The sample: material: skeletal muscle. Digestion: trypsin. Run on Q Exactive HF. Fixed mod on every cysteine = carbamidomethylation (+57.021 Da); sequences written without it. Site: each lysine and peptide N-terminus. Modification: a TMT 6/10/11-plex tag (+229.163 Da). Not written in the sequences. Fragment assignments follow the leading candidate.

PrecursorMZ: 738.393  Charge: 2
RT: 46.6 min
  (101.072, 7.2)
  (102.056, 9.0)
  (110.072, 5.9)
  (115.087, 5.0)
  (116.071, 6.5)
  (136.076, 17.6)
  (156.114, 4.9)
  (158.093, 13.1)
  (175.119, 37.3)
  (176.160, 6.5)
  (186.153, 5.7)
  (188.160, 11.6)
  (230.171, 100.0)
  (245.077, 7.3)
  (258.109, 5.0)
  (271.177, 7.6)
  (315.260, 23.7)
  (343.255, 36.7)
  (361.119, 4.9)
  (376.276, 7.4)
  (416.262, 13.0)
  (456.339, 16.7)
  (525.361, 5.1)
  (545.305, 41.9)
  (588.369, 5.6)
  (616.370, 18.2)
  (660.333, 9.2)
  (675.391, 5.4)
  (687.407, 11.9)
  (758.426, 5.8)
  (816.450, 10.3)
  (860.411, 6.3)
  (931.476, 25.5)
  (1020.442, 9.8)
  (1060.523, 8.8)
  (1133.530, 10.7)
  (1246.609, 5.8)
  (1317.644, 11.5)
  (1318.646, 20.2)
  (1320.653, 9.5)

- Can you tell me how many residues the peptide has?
  A total of 10 residues.

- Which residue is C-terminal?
  The residue is arginine (R).

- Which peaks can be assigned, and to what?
  - 101.072: imm(Q)
- 102.056: imm(E)
- 158.093: y1-NH3
- 175.119: y1
- 230.171: whole tag
- 245.077: int. ED
- 258.109: int. EQ
- 271.177: y2-NH3
- 315.260: a1
- 343.255: b1
- 361.119: int. CAE
- 416.262: y3
- 456.339: b2
- 545.305: y4
- 588.369: a3
- 616.370: b3
- 660.333: y5
- 687.407: b4
- 816.450: b5
- 860.411: y7
- 931.476: b6
- 1020.442: y8
- 1060.523: b7
- 1133.530: y9

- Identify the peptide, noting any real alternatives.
  LLCAEDEQIR
Assignment confidence: 0.99